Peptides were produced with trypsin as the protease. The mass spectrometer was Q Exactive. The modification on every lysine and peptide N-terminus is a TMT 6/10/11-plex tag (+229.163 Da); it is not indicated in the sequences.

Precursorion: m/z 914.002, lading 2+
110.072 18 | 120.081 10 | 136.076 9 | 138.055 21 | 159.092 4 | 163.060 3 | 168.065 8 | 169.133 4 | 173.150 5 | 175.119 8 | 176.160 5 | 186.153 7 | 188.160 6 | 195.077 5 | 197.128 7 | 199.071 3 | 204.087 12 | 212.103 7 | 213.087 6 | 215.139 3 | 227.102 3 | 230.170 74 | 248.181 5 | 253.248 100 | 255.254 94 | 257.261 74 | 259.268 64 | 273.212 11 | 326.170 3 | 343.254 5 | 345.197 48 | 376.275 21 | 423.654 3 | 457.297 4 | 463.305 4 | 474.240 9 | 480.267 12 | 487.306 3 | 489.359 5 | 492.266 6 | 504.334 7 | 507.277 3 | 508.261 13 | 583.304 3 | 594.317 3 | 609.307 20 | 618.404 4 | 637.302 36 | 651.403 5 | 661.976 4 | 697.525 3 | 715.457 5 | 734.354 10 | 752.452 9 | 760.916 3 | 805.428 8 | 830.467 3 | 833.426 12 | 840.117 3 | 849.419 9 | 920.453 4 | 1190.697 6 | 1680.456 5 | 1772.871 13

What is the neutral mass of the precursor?
Using (m/z − 1.00728) × 2, the mass is 1825.989 Da.

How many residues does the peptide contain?
The peptide has 11 residues.

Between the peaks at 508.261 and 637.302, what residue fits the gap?
The match is glutamate (E): gap 129.041, residue mass 129.043.

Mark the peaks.
ion	m/z
imm F	120.08
imm Y	136.08
intact tag	230.17
int. EPV	326.17
b1	345.20
y1	376.28
a2	480.27
y2-NH3	487.31
y2	504.33
b2	508.26
a3	609.31
b3	637.30
y3	651.40
b4	734.35
y4	752.45
a5	805.43
b5	833.43
y8	1190.70

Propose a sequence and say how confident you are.
DYEPVIETFQK
Certainty: 0.99
Also possible: none found

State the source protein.
Hsp70-Hsp90 organizing protein 2 (KIW84_025240, A0A9D4YIN8, Pisum sativum), residues 346 to 356.

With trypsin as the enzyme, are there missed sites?
Count: 0.